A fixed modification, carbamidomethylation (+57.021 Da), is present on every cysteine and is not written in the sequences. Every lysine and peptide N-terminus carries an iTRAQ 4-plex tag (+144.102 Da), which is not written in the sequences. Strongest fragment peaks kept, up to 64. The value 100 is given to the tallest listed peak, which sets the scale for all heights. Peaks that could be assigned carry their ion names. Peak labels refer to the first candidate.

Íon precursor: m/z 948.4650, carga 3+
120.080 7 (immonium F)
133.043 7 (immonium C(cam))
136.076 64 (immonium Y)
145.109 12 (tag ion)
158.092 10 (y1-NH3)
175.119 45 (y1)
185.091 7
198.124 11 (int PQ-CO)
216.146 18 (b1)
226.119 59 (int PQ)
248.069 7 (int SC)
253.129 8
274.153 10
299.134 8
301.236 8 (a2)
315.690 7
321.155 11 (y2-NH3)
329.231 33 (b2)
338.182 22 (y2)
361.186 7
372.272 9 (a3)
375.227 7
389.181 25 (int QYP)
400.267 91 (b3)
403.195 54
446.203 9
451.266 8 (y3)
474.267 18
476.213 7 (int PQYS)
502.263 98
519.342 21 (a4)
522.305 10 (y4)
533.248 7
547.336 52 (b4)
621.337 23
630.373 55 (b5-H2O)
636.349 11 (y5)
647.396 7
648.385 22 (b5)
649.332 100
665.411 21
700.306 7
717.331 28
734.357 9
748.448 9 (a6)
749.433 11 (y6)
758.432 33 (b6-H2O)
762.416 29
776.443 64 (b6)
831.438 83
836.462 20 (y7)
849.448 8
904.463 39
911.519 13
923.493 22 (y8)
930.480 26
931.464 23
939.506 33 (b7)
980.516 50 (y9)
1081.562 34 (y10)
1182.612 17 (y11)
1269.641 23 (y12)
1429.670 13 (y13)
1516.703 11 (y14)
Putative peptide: AIAFTQYPQYSCSTTGSSLNAIYR, 0.99
Mods: only the fixed ones | Precursor mass error: +0.5 ppm | Cleavages seen: 21 of 23 | From protein: Ferrochelatase, mitochondrial (Fech, P22315) | Stretches of unproven order: P8-Y10

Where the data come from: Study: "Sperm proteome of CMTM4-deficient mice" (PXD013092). Taxon: Mus musculus. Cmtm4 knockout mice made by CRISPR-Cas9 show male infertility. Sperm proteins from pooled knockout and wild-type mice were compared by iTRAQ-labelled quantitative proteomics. Sample conditions: material: sperm; itraq mix: Cmtm4 knockout and wild type. Proteins were cut into peptides with trypsin. Instrument for these spectra: Q Exactive.